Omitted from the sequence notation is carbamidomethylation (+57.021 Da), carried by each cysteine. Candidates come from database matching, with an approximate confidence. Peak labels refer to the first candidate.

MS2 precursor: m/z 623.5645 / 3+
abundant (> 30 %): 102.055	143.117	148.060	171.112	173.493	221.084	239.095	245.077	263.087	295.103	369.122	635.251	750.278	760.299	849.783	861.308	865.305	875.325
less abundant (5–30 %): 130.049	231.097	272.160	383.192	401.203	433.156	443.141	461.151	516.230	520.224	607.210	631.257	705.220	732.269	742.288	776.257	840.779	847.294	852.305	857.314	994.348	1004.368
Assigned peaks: 102.055 is Imm-E | 130.049 is y1-H2O | 143.117 is a2 | 148.060 is y1 | 171.112 is b2 | 231.097 is internal TE | 245.077 is y2-H2O | 263.087 is y2 | 272.160 is b3 | 383.192 is b4-H2O | 401.203 is b4 | 433.156 is y7++ | 461.151 is internal TEDD | 516.230 is b5 | 520.224 is y4 | 631.257 is b6 | 635.251 is y5 | 732.269 is y6-H2O | 742.288 is b7-H2O | 750.278 is y6 | 760.299 is b7 | 840.779 is y14-H2O++ | 847.294 is y7-H2O | 849.783 is y14++ | 852.305 is b15-H2O++ | 857.314 is b8-H2O | 861.308 is b15++ | 865.305 is y7 | 875.325 is b8 | 994.348 is y8 | 1004.368 is b9
Best match: AVTEDDEDEDDDKEDE, firm
Calculated monoisotopic mass: 1867.6603 Da; Share of listed intensity explained: 70%; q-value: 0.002; Peptide ends: one end was not made by the enzyme; Residues whose order the peaks leave open: A1-V2, K13-E14

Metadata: Proteins were proteolysed with trypsin. The instrument was Orbitrap Fusion, and the fragmentation method was HCD.